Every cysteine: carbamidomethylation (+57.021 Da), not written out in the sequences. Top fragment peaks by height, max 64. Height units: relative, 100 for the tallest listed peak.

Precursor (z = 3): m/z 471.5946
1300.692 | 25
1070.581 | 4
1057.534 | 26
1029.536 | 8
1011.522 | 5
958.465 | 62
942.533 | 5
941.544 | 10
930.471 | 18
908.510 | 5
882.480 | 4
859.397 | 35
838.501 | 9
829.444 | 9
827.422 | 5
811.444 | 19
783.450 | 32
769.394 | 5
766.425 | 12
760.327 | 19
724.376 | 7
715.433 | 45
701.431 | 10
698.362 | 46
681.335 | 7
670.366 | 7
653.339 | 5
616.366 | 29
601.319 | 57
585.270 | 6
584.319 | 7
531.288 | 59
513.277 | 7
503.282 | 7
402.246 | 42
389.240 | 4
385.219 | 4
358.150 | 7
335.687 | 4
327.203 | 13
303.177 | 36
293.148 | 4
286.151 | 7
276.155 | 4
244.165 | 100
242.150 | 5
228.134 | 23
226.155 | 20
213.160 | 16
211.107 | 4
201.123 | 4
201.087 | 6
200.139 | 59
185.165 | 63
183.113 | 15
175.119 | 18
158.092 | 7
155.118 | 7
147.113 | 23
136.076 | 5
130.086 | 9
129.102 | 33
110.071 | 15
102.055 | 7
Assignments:
- 175.119: y(1)
- 303.177: y(3)
- 402.246: y(4)
- 531.288: y(5)
- 829.444: y(8)
- 942.533: y(9)
- 584.319: b(5)
- 698.362: b(6)
- 811.444: b(7)
- 882.480: b(8)
- 1011.522: b(9)
- 158.092: y(1)-NH3
- 286.151: y(3)-NH3
- 385.219: y(4)-NH3
- 513.277: y(5)-H2O
- 681.335: b(6)-NH3
- 670.366: a(6)
- 783.450: a(7)
- 228.134: VGA internal
- 358.150: GYH internal
- 102.055: immonium E
- 110.071: immonium H
- 136.076: immonium Y
Call: LGYHLNIAEVGAR
Confidence in the match: 99%
Competing matches: none found
Elemental formula: C63H101N19O18

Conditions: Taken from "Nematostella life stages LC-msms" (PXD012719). The biological source of the sample is Nematostella vectensis. The peptides come from proteins digested with trypsin. Instrument: Q Exactive. Charge deconvolution was applied to those fragments whose charge was readable.